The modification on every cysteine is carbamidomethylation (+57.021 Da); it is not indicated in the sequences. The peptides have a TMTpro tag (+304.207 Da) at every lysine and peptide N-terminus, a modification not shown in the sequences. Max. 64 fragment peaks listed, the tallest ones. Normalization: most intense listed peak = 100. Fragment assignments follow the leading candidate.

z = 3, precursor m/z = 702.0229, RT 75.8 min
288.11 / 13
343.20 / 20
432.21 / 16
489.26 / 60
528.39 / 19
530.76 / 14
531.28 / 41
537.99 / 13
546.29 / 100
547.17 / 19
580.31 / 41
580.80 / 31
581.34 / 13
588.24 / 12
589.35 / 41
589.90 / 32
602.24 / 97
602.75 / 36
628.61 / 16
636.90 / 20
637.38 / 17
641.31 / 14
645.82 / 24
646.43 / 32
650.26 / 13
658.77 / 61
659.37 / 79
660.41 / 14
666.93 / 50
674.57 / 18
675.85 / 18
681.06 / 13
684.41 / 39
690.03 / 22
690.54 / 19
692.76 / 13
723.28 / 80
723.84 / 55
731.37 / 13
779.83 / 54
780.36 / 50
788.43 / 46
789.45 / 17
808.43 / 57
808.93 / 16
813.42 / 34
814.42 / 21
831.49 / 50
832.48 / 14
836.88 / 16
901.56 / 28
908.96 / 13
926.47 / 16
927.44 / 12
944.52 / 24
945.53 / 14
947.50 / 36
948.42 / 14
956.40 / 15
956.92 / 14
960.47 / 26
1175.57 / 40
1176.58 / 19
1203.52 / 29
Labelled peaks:
432.21,y4
489.26,y5
546.29,y6
659.37,y7
788.43,y8
901.56,y9
637.38,y12^2
831.49,b4
960.47,b5
1203.52,b7
658.77,b8^2
723.28,b9^2
779.83,b10^2
808.43,b11^2
836.88,b12^2
813.42,b4-18
547.17,y6 isotope
660.41,y7 isotope
789.45,y8 isotope
814.42,b4-18 isotope
832.48,b4 isotope
Putative peptide: FTDYENEIEIGGGTVR
Est. probability: 99%
Alternative assignments: none
Mods: only the fixed ones; Theoretical neutral mass: 2103.0445 Da; Error: +1.1 ppm; Residues the ladder does not order: F1-Y4, N6-E7, G13-R16

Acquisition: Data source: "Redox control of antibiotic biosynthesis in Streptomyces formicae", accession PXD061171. The biological source of the sample is Streptomyces formicae. Sample conditions: material: whole-cell biomass; medium: SFM agar; time: 5 days growth. The proteins were cleaved with trypsin. Instrument and fragmentation method: Orbitrap Eclipse, CID. Fragment m/z values are accurate only to about 0.5.